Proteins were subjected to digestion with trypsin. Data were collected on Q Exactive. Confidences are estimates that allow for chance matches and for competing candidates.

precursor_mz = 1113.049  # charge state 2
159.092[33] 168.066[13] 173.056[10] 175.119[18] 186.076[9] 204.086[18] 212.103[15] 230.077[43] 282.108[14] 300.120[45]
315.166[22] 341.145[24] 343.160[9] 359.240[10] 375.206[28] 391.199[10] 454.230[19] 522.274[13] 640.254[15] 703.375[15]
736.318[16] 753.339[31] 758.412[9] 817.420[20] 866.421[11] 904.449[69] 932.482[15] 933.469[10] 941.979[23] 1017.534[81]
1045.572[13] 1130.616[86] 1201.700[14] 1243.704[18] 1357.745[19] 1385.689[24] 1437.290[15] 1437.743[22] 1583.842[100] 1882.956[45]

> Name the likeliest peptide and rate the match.
DGGIPSDPENIILSNGASEAIR (confidence 0.90)

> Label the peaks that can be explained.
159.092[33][none] 168.066[13][none] 173.056[10][b2] 175.119[18][y1] 186.076[9][none] 204.086[18][none] 212.103[15][none] 230.077[43][b3] 282.108[14][int PSD-H2O] 300.120[45][int PSD]
315.166[22][a4] 341.145[24][int PEN] 343.160[9][b4] 359.240[10][y3] 375.206[28][none] 391.199[10][none] 454.230[19][int PENI] 522.274[13][none] 640.254[15][int PSDPEN] 703.375[15][y7]
736.318[16][none] 753.339[31][none] 758.412[9][none] 817.420[20][y8] 866.421[11][none] 904.449[69][y9] 932.482[15][none] 933.469[10][y18-NH3++] 941.979[23][y18++] 1017.534[81][y10]
1045.572[13][none] 1130.616[86][y11] 1201.700[14][none] 1243.704[18][y12] 1357.745[19][y13] 1385.689[24][none] 1437.290[15][none] 1437.743[22][none] 1583.842[100][y15] 1882.956[45][y18]